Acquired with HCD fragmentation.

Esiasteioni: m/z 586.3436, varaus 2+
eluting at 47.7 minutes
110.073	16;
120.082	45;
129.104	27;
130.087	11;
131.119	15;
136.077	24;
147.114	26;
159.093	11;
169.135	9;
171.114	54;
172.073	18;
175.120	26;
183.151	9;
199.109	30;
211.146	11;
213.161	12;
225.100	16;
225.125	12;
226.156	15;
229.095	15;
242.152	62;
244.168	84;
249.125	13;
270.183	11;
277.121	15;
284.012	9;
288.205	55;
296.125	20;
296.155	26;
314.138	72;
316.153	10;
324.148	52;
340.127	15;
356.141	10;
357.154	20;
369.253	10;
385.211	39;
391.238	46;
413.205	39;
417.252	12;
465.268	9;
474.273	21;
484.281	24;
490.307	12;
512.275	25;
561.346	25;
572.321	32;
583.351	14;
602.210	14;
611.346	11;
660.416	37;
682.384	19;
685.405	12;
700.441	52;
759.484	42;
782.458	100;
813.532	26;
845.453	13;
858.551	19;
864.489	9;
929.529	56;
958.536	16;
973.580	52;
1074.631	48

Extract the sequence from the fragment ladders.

The 2+ precursor ion, m/z 586.3436, has neutral mass 1170.673 Da.

We read the y series from the C-terminus, starting from water plus a proton (19.018):
y1 147.114: +128.096 = K
y2 244.168: +97.054 = P
y3 391.238: +147.070 = F
y4 490.307: +99.069 = V
y5 561.346: +71.039 = A
y6 660.416: +99.070 = V
y7 759.484: +99.068 = V
y8 858.551: +99.067 = V
y9 973.580: +115.029 = D
y10 1074.631: +101.051 = T
Final y -> MH+: 97.05 = P

b series (read from the N-terminus; start 1.007, a proton):
b2 199.109: +198.102 = maybe P + T; order not shown
b3 314.138: +115.029 = D
b4 413.205: +99.067 = V
b5 512.275: +99.070 = V
b6 611.346: +99.071 = V
b7 682.384: +71.038 = A

Matched to PTDVVVAVFPK, 1170.665 Da calc.

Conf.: near certain
Annotation: immonium F at 120.082, y1-H2O at 129.104, y1-NH3 at 130.087, y1 at 147.114, a2 at 171.114, b2 at 199.109, y2-H2O at 226.156, y2 at 244.168, internal VVA at 270.183, b3-H2O at 296.125, b3 at 314.138, internal TDV at 316.153, internal VVVA at 369.253, a4 at 385.211, y3 at 391.238, b4 at 413.205, internal VAVF at 417.252, a5 at 484.281, y4 at 490.307, b5 at 512.275, y5 at 561.346, a6 at 583.351, b6 at 611.346, y6 at 660.416, b7 at 682.384, y7 at 759.484, y8 at 858.551, y9 at 973.580, y10 at 1074.631